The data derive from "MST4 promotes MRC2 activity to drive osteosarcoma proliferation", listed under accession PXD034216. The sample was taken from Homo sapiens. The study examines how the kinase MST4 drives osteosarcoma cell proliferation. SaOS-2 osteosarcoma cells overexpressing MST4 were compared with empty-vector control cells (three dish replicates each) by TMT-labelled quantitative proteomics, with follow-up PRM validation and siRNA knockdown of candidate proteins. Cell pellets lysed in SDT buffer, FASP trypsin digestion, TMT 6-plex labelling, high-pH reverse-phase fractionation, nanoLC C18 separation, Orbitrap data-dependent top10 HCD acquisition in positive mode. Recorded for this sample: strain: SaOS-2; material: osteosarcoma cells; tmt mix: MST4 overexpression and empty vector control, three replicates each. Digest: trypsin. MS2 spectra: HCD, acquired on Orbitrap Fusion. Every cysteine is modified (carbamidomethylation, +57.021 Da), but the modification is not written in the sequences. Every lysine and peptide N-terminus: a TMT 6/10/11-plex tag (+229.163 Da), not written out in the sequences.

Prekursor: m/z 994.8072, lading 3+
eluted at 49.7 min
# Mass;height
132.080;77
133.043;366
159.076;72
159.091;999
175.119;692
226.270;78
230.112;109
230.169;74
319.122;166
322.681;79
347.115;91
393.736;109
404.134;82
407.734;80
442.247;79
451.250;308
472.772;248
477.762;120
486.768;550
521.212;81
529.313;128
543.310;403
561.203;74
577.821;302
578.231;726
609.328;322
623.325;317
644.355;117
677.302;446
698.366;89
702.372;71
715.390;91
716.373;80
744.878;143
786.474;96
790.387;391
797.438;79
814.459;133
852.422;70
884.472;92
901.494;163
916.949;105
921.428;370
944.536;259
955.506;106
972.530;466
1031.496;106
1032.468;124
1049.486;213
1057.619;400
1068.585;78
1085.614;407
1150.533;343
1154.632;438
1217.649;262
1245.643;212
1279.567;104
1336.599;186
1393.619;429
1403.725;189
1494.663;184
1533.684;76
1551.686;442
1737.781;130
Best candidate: REEAVSALCWGTGGETQMLVGCADR (99%)
PTMs: only the fixed ones; Elemental formula: C120[13C]4H201N36[15N]O42S3; Backbone bonds with an ion: 20 of 24; Residues whose order the peaks leave open: R1-E3, C22-D24
Fragment ions:
m/z 133.043: imm. C(cam)
m/z 159.076: int. SA
m/z 159.091: imm. W
m/z 175.119: y1
m/z 230.112: int. TQ
m/z 230.169: whole tag
m/z 319.122: int. CW-CO
m/z 322.681: b3++
m/z 347.115: int. CW
m/z 407.734: b5++
m/z 442.247: b6-H2O++
m/z 451.250: b6++
m/z 477.762: b7-H2O++
m/z 486.768: b7++
m/z 521.212: y4
m/z 543.310: b8++
m/z 561.203: y5-NH3
m/z 578.231: y5
m/z 623.325: b9++
m/z 644.355: b3
m/z 677.302: y6
m/z 698.366: b4-NH3
m/z 715.390: b4
m/z 744.878: b11++
m/z 790.387: y7
m/z 797.438: b5-NH3
m/z 814.459: b5
m/z 852.422: b14++
m/z 884.472: b6-NH3
m/z 901.494: b6
m/z 916.949: b15++
m/z 921.428: y8
m/z 944.536: a7
m/z 955.506: b7-NH3
m/z 972.530: b7
m/z 1031.496: b17++
m/z 1032.468: y9-NH3
m/z 1049.486: y9
m/z 1057.619: a8
m/z 1068.585: b8-NH3
m/z 1085.614: b8
m/z 1150.533: y10
m/z 1217.649: a9
m/z 1245.643: b9
m/z 1279.567: y11
m/z 1336.599: y12
m/z 1393.619: y13
m/z 1494.663: y14
m/z 1533.684: y15-H2O
m/z 1551.686: y15